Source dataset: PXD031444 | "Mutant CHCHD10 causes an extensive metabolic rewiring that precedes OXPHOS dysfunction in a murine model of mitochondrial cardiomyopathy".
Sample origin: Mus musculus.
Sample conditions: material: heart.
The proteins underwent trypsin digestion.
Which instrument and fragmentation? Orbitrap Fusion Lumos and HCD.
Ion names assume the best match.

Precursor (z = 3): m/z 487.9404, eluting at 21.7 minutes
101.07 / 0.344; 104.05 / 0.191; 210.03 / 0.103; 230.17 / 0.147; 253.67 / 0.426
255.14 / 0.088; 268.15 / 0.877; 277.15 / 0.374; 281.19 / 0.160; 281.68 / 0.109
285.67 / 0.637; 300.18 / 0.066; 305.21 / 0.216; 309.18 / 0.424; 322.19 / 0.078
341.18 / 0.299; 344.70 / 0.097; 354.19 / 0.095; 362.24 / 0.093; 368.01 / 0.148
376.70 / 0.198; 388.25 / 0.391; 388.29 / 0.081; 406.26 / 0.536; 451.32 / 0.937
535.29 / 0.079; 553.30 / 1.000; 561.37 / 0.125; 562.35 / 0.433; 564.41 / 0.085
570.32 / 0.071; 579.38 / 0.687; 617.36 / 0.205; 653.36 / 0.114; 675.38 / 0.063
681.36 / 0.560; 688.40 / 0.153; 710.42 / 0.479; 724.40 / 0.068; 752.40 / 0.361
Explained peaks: y1+ at 451.32, y2+ at 579.38, y3+ at 710.42, b1+ at 406.26, b2+ at 553.30, b3+ at 681.36, b4+ at 752.40, y2-H2O+ at 561.37, y2-NH3+ at 562.35, y2-NH3++ at 281.68, b2-H2O+ at 535.29, b3-CH4SO+ at 617.36, b4-CH4SO+ at 688.40, a3+ at 653.36, a4+ at 724.40, imm Q at 101.07, imm M at 104.05, whole tag at 305.21
Best candidate: [TMTpro]-TM[Oxidation]QAMQK[TMTpro] (confidence 99%)
Formula: C49[13C]14H110N12[15N]4O18S2 | Precursor mass error: +1.2 ppm | Intensity explained: 57% | Bonds covered: 6 of 6 | From protein: Alpha-actinin-2 (Actn2, Q9JI91) | Residues: 312-318 | Species: Mus musculus | Precursor neutral mass: 1460.799 Da